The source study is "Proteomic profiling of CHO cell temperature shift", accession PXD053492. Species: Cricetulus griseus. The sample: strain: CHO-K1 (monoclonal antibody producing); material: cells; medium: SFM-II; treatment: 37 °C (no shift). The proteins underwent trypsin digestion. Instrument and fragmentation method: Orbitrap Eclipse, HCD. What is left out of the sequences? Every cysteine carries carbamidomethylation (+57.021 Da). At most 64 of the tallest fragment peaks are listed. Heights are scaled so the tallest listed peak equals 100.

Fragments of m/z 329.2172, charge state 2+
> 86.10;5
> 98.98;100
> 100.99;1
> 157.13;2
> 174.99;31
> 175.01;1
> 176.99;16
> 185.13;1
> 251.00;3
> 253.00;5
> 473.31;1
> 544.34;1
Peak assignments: 473.31 is y5, 544.34 is y6, 185.13 is b2, 157.13 is a2, 86.10 is imm L/I
Possible sequences:
#1 LALGVGK: 90%
PTMs: none; Formula: C30H56N8O8; Theoretical neutral mass: 656.4221 Da; Precursor error: -3.4 ppm; Share of listed intensity explained: 6%; Bond coverage: 2 of 6; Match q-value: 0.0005; Order not fixed by the main ion series: L3-K7